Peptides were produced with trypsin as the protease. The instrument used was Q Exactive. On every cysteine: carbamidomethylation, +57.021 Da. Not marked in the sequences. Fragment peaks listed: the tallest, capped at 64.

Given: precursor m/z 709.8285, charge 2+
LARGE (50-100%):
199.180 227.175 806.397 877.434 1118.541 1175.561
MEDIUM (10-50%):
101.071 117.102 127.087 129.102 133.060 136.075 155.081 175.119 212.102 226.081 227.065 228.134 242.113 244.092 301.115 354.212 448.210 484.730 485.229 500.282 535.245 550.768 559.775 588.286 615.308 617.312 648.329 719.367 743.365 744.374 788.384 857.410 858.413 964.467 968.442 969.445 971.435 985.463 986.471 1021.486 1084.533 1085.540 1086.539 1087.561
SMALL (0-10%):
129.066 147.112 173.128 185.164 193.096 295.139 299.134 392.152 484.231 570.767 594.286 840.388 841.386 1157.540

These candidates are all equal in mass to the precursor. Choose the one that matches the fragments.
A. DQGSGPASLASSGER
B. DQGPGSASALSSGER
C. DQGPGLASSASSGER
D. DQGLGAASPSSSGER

Choice B (DQGPGSASALSSGER). Matched b and y ions stand at 13 for A, 16 for B, 12 for C and 10 for D.

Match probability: 99%
Peak identities: 101.07 immonium Q, 127.09 internal GP-CO, 155.08 internal GP, 175.12 y1, 212.10 internal GPG, 226.08 b2-H2O, 227.07 b2-NH3, 242.11 internal PGS, 244.09 b2, 299.13 internal GPGS, 301.12 b3, 448.21 y4, 535.25 y5, 550.77 y12-H2O^2+, 559.78 y12^2+, 588.29 y13^2+, 648.33 y6, 719.37 y7, 788.38 y8-H2O, 806.40 y8, 877.43 y9, 964.47 y10, 971.44 b11, 1021.49 y11, 1118.54 y12, 1175.56 y13